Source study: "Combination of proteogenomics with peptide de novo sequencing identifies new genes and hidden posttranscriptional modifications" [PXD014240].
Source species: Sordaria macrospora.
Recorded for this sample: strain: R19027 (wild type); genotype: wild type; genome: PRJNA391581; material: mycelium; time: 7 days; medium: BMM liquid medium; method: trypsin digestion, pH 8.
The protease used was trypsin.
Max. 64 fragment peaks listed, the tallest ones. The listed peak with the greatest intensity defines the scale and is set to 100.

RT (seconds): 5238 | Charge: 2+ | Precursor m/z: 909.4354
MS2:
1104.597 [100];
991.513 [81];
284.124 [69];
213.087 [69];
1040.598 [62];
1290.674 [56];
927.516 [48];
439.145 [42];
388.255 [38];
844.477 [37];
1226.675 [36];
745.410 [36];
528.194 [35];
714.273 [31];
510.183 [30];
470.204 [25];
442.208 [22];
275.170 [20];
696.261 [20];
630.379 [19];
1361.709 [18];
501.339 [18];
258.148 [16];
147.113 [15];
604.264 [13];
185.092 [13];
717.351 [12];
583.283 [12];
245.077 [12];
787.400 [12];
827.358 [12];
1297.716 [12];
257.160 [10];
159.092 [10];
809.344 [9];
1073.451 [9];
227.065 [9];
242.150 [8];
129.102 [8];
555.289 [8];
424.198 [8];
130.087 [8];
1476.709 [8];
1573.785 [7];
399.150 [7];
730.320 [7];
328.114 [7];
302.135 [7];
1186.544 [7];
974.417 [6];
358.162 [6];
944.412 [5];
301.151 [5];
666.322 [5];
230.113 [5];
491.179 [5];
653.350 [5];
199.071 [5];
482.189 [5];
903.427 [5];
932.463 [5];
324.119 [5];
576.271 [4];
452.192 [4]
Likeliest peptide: EDPDAWLM(+15.99)VDEILQK - high
Modifications: oxidation on M8
Chemical formula: C80H124N18O28S
Monoisotopic mass: 1816.8553 Da
Error: +0.5 ppm
Explained intensity: 88%
Protein: Importin N-terminal domain-containing protein (SMACR_02502, A0A8S8ZG42)
Fragment annotation:
m/z 147.11: y1
m/z 275.17: y2
m/z 388.26: y3
m/z 501.34: y4
m/z 630.38: y5
m/z 745.41: y6
m/z 844.48: y7
m/z 991.51: y8
m/z 1104.60: y9
m/z 1290.67: y10
m/z 1361.71: y11
m/z 1573.79: y13
m/z 787.40: y13 2+
m/z 245.08: b2
m/z 528.19: b5
m/z 714.27: b6
m/z 827.36: b7
m/z 1073.45: b9
m/z 129.10: y1-H2O
m/z 130.09: y1-NH3
m/z 257.16: y2-H2O
m/z 258.15: y2-NH3
m/z 927.52: y8-CH4SO
m/z 1040.60: y9-CH4SO
m/z 1226.68: y10-CH4SO
m/z 1297.72: y11-CH4SO
m/z 227.07: b2-H2O
m/z 324.12: b3-H2O
m/z 439.15: b4-H2O
m/z 510.18: b5-H2O
m/z 696.26: b6-H2O
m/z 809.34: b7-H2O
m/z 185.09: internal DP-CO
m/z 213.09: internal DP
m/z 242.15: internal LQ
m/z 284.12: internal PDA
m/z 328.11: internal DPD
m/z 358.16: internal DEI
m/z 399.15: internal DPDA
m/z 470.20: internal PDAW
m/z 491.18: internal M(+15.99)VDE
m/z 583.28: internal PDAWL
m/z 730.32: internal PDAWLM(+15.99)
m/z 159.09: Imm-W